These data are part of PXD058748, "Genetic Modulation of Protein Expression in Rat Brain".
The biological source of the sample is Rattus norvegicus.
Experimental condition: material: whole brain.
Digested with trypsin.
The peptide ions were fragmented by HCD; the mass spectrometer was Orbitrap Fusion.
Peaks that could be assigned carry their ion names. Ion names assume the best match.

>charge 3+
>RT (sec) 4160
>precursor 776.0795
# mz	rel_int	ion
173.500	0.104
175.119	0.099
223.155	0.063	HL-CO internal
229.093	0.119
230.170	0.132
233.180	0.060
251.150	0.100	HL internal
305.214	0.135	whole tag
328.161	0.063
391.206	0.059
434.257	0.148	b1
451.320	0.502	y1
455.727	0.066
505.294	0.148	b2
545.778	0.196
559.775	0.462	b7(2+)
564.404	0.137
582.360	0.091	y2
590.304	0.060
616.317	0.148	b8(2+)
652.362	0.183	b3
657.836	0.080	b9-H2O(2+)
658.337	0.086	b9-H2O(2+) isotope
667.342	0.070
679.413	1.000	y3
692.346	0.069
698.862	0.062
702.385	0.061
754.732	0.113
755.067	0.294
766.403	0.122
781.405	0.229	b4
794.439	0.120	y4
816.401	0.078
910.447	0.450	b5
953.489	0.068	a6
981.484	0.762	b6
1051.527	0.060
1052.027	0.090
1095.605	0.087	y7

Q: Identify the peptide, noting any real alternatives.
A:
  [+304.2071]-EAFEEAHLTSLDPMK[+304.2071] [very strong]

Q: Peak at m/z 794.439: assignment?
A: You are looking at y4 at m/z 794.439, which corresponds to the last 4 residues (DPMK), charge 1+.